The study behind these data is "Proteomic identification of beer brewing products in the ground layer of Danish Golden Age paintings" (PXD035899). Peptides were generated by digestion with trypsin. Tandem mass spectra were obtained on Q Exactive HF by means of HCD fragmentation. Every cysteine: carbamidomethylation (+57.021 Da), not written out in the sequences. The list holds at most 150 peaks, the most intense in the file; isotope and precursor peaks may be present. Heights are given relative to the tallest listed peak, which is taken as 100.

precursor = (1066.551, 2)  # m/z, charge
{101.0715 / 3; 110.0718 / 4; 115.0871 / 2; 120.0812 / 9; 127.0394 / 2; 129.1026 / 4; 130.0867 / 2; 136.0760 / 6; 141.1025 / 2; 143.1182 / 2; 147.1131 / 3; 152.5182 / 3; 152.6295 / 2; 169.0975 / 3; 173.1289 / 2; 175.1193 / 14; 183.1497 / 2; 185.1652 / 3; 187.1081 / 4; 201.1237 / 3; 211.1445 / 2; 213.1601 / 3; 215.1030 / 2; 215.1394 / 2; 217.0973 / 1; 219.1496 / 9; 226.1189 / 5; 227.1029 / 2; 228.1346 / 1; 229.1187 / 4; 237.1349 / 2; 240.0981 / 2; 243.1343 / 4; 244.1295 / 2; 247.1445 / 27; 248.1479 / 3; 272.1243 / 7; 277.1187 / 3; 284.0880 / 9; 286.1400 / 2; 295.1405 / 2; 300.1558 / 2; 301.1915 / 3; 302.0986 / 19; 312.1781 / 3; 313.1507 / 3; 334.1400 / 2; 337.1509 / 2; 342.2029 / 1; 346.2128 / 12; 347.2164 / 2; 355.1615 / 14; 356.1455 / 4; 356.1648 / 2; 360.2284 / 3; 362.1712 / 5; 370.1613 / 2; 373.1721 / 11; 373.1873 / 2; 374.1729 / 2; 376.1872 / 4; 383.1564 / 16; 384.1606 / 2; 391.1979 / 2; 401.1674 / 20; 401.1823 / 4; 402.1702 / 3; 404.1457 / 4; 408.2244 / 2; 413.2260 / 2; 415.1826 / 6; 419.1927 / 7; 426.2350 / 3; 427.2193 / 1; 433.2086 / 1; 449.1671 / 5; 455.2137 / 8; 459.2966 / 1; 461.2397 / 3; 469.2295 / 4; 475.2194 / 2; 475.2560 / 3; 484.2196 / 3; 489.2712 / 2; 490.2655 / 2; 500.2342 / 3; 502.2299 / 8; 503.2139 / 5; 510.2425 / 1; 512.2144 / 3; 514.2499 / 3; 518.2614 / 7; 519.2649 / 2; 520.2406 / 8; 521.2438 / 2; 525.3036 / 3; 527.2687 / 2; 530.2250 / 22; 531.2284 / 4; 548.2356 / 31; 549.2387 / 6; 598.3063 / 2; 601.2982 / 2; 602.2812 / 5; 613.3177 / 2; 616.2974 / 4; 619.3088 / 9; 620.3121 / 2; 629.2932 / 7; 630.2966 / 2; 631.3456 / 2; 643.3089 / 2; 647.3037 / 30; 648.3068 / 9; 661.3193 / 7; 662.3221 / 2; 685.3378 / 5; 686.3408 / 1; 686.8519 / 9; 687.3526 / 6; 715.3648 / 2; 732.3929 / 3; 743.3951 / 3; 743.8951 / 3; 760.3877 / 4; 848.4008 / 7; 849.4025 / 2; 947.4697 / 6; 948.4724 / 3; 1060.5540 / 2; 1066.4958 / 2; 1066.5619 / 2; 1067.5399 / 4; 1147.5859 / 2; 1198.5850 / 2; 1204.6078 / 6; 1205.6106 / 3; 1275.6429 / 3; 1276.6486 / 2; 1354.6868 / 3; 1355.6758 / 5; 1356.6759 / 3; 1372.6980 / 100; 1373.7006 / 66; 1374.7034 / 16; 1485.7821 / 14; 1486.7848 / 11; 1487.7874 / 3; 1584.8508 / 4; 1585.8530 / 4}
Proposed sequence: EGDVFVIPAGSIVYSANTHR
Confidence: high
Molecular formula: C95H146N26O30 | Calculated mass: 2131.0698 Da | Intensity explained: 77% | Backbone bonds with an ion: 17 of 19 | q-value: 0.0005 | Order taken from the database: E1-D3
What each peak is: 175.1193 = y1+; 312.1781 = y2+; 413.2260 = y3+; 527.2687 = y4+; 598.3063 = y5+; 685.3378 = y6+; 848.4008 = y7+; 947.4697 = y8+; 1060.5540 = y9+; 1147.5859 = y10+; 1204.6078 = y11+; 1275.6429 = y12+; 1372.6980 = y13+; 686.8519 = y13++; 1485.7821 = y14+; 743.3951 = y14++; 1584.8508 = y15+; 302.0986 = b3+; 401.1674 = b4+; 548.2356 = b5+; 647.3037 = b6+; 760.3877 = b7+; 510.2425 = y4-NH3+; 1354.6868 = y13-H2O+; 1355.6758 = y13-NH3+; 284.0880 = b3-H2O+; 383.1564 = b4-H2O+; 530.2250 = b5-H2O+; 629.2932 = b6-H2O+; 373.1721 = a4+; 520.2406 = a5+; 619.3088 = a6+; 732.3929 = a7+; 141.1025 = int(PA-CO); 169.0975 = int(PA); 173.1289 = int(SI-CO); 183.1497 = int(IP-CO); 185.1652 = int(VI-CO); 187.1081 = int(DV-CO); 201.1237 = int(SI); 211.1445 = int(IP); 213.1601 = int(VI); 215.1030 = int(DV); 219.1496 = int(VF-CO); 226.1189 = int(PAG); 247.1445 = int(VF); 272.1243 = int(GDV); 313.1507 = int(PAGS); 346.2128 = int(VFV); 360.2284 = int(FVI); 362.1712 = int(DVF); 419.1927 = int(GDVF); 426.2350 = int(PAGSI); 459.2966 = int(VFVI); 461.2397 = int(DVFV); 525.3036 = int(PAGSIV); 110.0718 = imm. H; 120.0812 = imm. F; 136.0760 = imm. Y; 248.1479 = int(VF) 13C; 347.2164 = int(VFV) 13C; 374.1729 = a4+ 13C; 384.1606 = b4-H2O+ 13C; 402.1702 = b4+ 13C; 521.2438 = a5+ 13C; 531.2284 = b5-H2O+ 13C; 549.2387 = b5+ 13C; 620.3121 = a6+ 13C; 630.2966 = b6-H2O+ 13C; 648.3068 = b6+ 13C; 686.3408 = y6+ 13C; 687.3526 = y13++ 13C; 743.8951 = y14++ 13C; 849.4025 = y7+ 13C; 948.4724 = y8+ 13C; 1205.6106 = y11+ 13C; 1276.6486 = y12+ 13C; 1356.6759 = y13-NH3+ 13C; 1373.7006 = y13+ 13C; 1374.7034 = y13+ 13C2; 1486.7848 = y14+ 13C; 1487.7874 = y14+ 13C2; 1585.8530 = y15+ 13C